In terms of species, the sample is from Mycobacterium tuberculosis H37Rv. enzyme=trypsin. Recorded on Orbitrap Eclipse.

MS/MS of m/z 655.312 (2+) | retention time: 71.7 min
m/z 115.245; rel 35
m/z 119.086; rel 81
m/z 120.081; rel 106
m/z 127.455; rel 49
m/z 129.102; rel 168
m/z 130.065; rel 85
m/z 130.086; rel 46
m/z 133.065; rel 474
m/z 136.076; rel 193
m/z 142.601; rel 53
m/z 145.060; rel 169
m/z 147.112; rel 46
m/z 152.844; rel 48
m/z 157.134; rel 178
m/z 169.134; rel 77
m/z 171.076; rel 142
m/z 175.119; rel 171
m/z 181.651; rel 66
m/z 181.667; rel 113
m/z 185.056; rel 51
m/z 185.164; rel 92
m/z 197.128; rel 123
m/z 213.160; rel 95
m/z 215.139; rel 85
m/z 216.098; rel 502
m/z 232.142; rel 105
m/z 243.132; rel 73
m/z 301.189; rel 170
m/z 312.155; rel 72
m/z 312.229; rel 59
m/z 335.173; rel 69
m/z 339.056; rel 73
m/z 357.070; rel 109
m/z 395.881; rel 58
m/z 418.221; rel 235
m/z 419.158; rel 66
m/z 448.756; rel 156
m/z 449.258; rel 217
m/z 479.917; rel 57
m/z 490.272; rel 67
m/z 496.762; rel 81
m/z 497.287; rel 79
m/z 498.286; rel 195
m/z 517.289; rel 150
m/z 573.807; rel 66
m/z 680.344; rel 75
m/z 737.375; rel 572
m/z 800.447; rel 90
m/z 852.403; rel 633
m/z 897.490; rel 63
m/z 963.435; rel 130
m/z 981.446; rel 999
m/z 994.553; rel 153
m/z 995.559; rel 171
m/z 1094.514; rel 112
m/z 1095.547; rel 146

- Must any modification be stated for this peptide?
  Nope.

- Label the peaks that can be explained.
  - y1, 175.12
- y2, 232.14
- y3, 418.22
- y4, 517.29
- y6, 737.38
- y7, 852.40
- y8, 981.45
- b2, 145.06
- b3, 216.10
- y8-H2O, 963.44
- internal-IE-CO, 215.14
- internal-IE, 243.13
- imm(Y), 136.08

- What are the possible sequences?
  SGAIEDGYVWGR [99%]

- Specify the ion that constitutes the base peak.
  The peak at m/z 981.446 is y8: the last 8 residues (EDGYVWGR), charge 1+.

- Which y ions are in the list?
  y1, y2, y3, y4, y6, y7 and y8.

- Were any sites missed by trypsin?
  No site was missed.